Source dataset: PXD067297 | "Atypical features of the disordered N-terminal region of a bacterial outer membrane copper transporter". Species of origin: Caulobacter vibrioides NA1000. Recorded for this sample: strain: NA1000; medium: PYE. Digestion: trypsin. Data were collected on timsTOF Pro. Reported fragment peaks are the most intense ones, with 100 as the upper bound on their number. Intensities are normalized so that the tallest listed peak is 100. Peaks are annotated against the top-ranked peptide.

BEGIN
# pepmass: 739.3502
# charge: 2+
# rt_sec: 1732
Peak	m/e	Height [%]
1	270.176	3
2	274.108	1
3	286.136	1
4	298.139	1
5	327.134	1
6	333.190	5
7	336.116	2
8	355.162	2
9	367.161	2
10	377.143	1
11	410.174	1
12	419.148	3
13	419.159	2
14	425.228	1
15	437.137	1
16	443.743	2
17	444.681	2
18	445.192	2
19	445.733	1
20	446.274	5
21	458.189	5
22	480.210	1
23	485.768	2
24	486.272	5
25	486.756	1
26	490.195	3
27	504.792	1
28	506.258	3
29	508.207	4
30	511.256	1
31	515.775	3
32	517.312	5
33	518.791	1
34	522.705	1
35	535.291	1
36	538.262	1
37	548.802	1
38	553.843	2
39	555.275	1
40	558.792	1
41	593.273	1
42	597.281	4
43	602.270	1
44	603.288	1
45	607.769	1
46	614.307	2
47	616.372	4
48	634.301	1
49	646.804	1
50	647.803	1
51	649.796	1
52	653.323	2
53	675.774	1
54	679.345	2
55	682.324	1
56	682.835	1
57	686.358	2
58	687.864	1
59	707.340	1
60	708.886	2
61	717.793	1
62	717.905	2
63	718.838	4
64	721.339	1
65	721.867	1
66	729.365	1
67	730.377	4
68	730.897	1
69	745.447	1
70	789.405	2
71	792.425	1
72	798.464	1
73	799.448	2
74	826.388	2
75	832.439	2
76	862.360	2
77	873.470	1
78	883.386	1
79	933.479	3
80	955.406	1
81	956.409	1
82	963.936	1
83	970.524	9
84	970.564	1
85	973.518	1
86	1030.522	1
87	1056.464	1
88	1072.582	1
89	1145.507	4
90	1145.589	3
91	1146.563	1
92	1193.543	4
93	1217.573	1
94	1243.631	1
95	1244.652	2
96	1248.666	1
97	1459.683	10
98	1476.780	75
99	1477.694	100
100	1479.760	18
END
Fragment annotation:
* 333.190 = y2 +WK
* 832.439 = y6
* 933.479 = y7 +T
* 653.323 = y11(2+)
* 286.136 = b3 +DGI
* 458.189 = b5 +GD
* 1145.507 = b11
* 1477.694 = parent
Proposed peptides:
  DGIGDSTLDRDWK, 90%
PTMs: none
Mass error: +0.9 ppm
Bond coverage: 6 of 12
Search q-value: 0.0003
From protein: DUF1697 domain-containing protein (CCNA_02193, A0A0H3C982)
Residues: 140-152
Protein's organism: Caulobacter vibrioides
Measured neutral mass: 1476.686 Da
Residues whose order the peaks leave open: D1-G2, G4-D5, L8-D11, W12-K13
Another precursor seems to contribute: AYGDTPEQVATLGR, 2+, precursor 739.37. Ions: y4 446.274, b5 508.207, y5 517.312, b8 862.360, y12 1243.631